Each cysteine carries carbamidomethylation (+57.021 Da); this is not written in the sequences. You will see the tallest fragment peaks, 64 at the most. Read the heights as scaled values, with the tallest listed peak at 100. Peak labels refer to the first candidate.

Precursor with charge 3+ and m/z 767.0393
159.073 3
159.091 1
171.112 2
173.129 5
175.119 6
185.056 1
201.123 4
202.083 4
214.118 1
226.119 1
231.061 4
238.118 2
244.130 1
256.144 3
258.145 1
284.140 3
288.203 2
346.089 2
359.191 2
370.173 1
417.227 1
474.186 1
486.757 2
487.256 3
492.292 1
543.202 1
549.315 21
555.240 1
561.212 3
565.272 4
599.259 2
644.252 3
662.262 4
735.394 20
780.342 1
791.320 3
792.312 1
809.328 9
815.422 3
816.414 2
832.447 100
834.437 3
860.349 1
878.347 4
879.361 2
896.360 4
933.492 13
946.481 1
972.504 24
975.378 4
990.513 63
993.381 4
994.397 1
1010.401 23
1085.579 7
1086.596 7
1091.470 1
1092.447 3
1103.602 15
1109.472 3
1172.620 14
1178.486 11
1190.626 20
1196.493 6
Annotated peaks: y1 = 175.119; y2 = 288.203; y4 = 492.292; y5 = 549.315; y6 = 735.394; y7 = 832.447; y8 = 933.492; y9 = 990.513; y10 = 1103.602; y11 = 1190.626; b2 = 231.061; b3 = 346.089; b4 = 474.186; b5 = 561.212; b6 = 662.262; b7 = 809.328; b8 = 896.360; b9 = 1010.401; b10 = 1109.472; b10^2 = 555.240; b11 = 1196.493; y7-NH3 = 815.422; y9-H2O = 972.504; y9-H2O^2 = 486.757; y10-H2O = 1085.579; y11-H2O = 1172.620; b5-H2O = 543.202; b6-H2O = 644.252; b7-H2O = 791.320; b7-NH3 = 792.312; b8-H2O = 878.347; b9-NH3 = 993.381; b10-H2O = 1091.470; b10-NH3 = 1092.447; b11-H2O = 1178.486; internal LG = 171.112; internal SL-CO = 173.129; internal SL = 201.123; internal SN = 202.083; internal NV = 214.118; internal DK = 244.130; internal PW-CO = 256.144; internal SLG = 258.145; internal PW = 284.140; internal SLGT = 359.191; Imm-W = 159.091
Peptide call: DDDKSTFSNVSLGTPWGGFLR - 99%
Mods: none
Chemical formula: C102H151N27O34
Monoisotopic mass: 2298.0917 Da
Error: +1.9 ppm
Intensity explained: 91%
Backbone bonds with an ion: 18 of 20
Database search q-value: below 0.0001
Protein's organism: Sordaria macrospora
Measured neutral mass: 2298.096 Da

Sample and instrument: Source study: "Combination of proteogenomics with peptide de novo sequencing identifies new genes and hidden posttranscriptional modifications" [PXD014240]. This sample is of Sordaria macrospora origin. Experimental condition: strain: R19027 (wild type); genotype: wild type; genome: PRJNA391581; material: mycelium; time: 7 days; medium: BMM liquid medium; method: trypsin digestion, pH 8. Proteolysis: trypsin.